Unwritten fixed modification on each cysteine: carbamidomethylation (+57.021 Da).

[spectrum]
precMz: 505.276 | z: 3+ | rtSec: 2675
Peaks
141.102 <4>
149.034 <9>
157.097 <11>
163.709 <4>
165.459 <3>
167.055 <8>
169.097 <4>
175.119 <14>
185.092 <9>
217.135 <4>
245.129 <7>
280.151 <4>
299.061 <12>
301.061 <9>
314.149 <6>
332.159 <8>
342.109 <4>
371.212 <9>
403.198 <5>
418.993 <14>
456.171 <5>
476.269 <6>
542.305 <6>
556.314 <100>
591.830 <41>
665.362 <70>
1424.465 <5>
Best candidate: SPFAPALAEALRDR (highly likely)
Calculated monoisotopic mass: 1512.8049 Da; Share of listed intensity explained: 76%; Cleavages seen: 4 of 13; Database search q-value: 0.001; Source protein: SUPPRESSOR-OF-WHITE-APRICOT/SURP RNA-binding domain containing protein 1 (SWAP1, O49570); Location: 300-313; Neutral mass: 1512.806 Da
Ions assigned: internal AP-CO (141.102), a2 (157.097), internal AP (169.097), y1 (175.119), b2 (185.092), internal PF-CO (217.135), internal PF (245.129), b3-H2O (314.149), b3 (332.159), b4 (403.198), y4-NH3 (542.305), y10^2+ (556.314), y11^2+ (591.830), y12^2+ (665.362)

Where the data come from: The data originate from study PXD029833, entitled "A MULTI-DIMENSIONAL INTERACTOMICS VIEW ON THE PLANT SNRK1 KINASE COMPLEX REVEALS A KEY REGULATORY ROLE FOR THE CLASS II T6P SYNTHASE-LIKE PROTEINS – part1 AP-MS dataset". Material from Arabidopsis thaliana was analysed. For digestion, trypsin was used.